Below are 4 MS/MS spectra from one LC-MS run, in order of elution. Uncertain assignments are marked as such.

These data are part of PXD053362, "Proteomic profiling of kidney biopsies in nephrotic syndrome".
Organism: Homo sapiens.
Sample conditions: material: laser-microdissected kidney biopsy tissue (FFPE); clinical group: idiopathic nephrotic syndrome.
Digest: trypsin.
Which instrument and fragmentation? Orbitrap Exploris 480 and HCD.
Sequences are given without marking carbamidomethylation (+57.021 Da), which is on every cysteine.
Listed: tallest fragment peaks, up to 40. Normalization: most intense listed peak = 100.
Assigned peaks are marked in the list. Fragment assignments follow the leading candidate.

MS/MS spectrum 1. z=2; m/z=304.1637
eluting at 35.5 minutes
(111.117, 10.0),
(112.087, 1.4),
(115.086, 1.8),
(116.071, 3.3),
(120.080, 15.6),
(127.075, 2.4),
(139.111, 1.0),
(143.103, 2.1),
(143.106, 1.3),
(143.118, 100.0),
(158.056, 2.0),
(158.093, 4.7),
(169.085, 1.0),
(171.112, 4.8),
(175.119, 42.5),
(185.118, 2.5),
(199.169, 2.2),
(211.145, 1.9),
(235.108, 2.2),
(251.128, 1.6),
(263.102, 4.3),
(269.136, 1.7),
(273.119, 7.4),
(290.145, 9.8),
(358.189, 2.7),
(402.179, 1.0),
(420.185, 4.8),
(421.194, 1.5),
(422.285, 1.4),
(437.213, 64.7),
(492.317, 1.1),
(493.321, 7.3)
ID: unidentified

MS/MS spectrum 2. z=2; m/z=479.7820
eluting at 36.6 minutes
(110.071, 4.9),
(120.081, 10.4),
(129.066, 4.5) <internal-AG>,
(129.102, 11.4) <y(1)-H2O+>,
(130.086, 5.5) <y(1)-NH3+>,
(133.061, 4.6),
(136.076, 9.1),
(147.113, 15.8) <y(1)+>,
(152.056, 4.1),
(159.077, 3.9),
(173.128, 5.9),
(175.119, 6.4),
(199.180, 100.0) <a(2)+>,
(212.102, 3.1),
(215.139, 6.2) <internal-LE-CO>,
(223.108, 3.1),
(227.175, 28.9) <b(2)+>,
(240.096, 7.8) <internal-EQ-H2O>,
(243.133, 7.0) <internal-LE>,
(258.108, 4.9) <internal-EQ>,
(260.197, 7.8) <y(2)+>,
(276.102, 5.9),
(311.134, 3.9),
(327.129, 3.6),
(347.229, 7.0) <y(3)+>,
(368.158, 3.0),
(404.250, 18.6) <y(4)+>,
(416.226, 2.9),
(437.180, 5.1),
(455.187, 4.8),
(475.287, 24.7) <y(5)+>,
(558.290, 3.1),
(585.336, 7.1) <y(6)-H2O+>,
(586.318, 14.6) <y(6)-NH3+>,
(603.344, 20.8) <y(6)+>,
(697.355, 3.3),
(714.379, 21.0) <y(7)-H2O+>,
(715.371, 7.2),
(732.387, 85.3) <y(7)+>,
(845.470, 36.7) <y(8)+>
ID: LLEQAGSLK, probability 99%
Molecular formula: C42H75N11O14
Share of listed intensity explained: 82%
Source protein: Lambda-crystallin homolog (CRYL1, Q9Y2S2)
Location: 55-63
Protein's organism: Homo sapiens

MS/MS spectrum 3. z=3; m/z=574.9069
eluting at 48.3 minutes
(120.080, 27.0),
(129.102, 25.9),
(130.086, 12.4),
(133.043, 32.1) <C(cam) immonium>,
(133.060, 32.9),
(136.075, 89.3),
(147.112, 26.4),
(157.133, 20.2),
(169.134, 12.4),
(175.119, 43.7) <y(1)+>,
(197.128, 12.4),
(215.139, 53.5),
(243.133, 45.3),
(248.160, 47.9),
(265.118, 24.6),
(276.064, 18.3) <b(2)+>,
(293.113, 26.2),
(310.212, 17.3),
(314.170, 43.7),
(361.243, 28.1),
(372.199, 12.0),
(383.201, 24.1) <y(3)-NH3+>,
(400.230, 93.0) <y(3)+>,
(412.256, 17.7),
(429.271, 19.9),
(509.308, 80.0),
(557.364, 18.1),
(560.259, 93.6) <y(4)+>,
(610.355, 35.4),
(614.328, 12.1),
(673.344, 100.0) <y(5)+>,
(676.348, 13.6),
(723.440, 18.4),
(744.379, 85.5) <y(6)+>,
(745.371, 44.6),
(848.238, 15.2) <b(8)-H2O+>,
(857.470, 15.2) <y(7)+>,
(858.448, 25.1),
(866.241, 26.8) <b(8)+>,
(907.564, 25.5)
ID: DCSDGSDELALCPQR, probability 99%
Molecular formula: C66H107N21O29S2
Share of listed intensity explained: 39%
Source protein: Low-density lipoprotein receptor-related protein 2 (LRP2, P98164)
Location: 3537-3551
Protein's organism: Homo sapiens
Likely also present: LEAIITPPPAK (2+, m/z 575.35): y(1)+ (147.112) | b(2)+ (243.133) | b(3)+ (314.170) | y(4)+ (412.256) | y(5)+ (509.308) | y(6)+ (610.355) | y(7)+ (723.440) | y(9)+ (907.564)

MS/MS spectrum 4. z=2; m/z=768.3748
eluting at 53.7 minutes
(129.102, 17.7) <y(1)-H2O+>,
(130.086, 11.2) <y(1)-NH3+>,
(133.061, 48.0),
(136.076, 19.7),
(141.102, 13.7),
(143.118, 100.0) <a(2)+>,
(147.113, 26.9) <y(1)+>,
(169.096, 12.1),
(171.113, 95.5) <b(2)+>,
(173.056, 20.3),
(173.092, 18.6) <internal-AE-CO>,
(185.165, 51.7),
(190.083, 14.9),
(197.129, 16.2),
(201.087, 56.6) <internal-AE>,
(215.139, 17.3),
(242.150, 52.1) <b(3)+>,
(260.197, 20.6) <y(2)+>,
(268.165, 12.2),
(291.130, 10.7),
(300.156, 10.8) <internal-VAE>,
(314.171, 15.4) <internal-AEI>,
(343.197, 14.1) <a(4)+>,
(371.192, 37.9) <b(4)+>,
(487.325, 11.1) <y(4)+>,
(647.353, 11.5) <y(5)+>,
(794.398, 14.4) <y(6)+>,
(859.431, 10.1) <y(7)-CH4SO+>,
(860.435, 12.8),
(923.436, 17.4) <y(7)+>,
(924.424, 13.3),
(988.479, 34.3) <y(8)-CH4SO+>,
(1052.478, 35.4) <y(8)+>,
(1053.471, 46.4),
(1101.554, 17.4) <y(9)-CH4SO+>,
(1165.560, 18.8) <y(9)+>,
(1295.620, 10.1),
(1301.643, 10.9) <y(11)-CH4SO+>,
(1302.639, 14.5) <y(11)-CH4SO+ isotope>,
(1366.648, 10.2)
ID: AVAEIEEM(ox)CNILK, probability 99%
Molecular formula: C64H110N16O23S2
Share of listed intensity explained: 67%
Source protein: Glycine amidinotransferase, mitochondrial (GATM, P50440)
Location: 123-135
Protein's organism: Homo sapiens